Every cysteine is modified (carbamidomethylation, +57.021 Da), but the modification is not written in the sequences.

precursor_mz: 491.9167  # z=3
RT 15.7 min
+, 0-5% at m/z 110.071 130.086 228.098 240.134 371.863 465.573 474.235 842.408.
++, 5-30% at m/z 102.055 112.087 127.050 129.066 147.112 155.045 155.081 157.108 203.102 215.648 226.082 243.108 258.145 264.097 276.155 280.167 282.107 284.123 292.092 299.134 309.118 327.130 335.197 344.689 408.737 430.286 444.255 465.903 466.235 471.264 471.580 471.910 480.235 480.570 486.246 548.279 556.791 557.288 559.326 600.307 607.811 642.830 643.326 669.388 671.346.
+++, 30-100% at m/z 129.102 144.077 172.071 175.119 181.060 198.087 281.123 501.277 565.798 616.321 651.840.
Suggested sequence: [+43.0058]-QATENAKEEVRR - 99%
PTMs: carbamylation on the N-terminus; Formula: C58H100N22O23; Backbone bonds with an ion: 10 of 11; Protein match: Elongation factor 1-gamma (EEF1G, P26641); Species: Homo sapiens; Observed mass: 1472.728 Da; Order taken from the database: V10-R11
Peak labels: 175.12 -> y1, 430.29 -> y3, 215.65 -> y3++, 559.33 -> y4, 280.17 -> y4++, 344.69 -> y5++, 408.74 -> y6++, 444.26 -> y7++, 501.28 -> y8++, 565.80 -> y9++, 616.32 -> y10++, 651.84 -> y11++, 172.07 -> b1, 243.11 -> b2, 157.11 -> y1-H2O, 671.35 -> y5-NH3, 556.79 -> y9-H2O++, 557.29 -> y9-NH3++, 607.81 -> y10-NH3++, 642.83 -> y11-H2O++, 643.33 -> y11-NH3++, 226.08 -> b2-NH3, 327.13 -> b3-NH3, 144.08 -> a1, 486.25 -> prec-NH3+++, 240.13 -> int(KE-H2O), 258.15 -> int(KE), 102.06 -> immonium E, 112.09 -> immonium R-NH3

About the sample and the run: organism=Homo sapiens. Experimental condition: material: lung tissue; clinical group: lung squamous cell carcinoma tumor; method: label-free LC-MS/MS, Q Exactive, basic reversed-phase fractionation; fraction: bRPLC fraction 08. Digestion protease: trypsin. Peptides were fragmented with HCD.